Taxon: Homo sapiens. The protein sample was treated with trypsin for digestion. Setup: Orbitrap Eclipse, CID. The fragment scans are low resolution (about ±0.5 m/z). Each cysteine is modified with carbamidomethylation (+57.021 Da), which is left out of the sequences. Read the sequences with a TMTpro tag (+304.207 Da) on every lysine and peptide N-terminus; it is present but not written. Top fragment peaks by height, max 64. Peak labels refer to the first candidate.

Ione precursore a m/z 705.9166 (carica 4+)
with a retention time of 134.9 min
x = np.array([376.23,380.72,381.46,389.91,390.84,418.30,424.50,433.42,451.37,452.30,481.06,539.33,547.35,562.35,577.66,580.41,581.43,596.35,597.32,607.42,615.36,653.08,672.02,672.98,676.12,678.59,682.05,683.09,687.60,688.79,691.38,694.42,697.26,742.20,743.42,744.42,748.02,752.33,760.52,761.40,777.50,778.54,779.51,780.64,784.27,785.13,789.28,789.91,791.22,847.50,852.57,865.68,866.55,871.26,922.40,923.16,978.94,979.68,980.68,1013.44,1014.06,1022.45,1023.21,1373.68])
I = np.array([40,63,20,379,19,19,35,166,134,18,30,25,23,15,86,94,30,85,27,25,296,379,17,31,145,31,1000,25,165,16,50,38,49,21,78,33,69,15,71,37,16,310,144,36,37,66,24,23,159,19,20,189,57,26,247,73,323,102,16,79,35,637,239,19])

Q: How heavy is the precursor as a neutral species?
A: 2819.637 Da, where the mass equals 4 times (m/z − 1.00728).

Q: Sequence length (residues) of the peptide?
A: 19 residues in total.

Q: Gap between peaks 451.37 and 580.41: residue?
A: The peaks are 129.04 apart, matching glutamate (E) with residue mass 129.04.

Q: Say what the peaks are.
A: y1 (451.37), y2 (580.41), y4 (778.54), y4++ (389.91), b12+++ (577.66), b13++ (922.40), b13+++ (615.36), b14++ (978.94), b14+++ (653.08), b15++ (1022.45), b15+++ (682.05), b18+++ (791.22), y4-H2O (760.52), a1 or y5++ (433.42), b12++ or y5 (865.68), y1 isotope (452.30), y2 isotope (581.43), y4-H2O isotope (761.40), y4 isotope (779.51)

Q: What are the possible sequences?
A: {"RREPIPSLEAIYLLSPTEK": "99%"}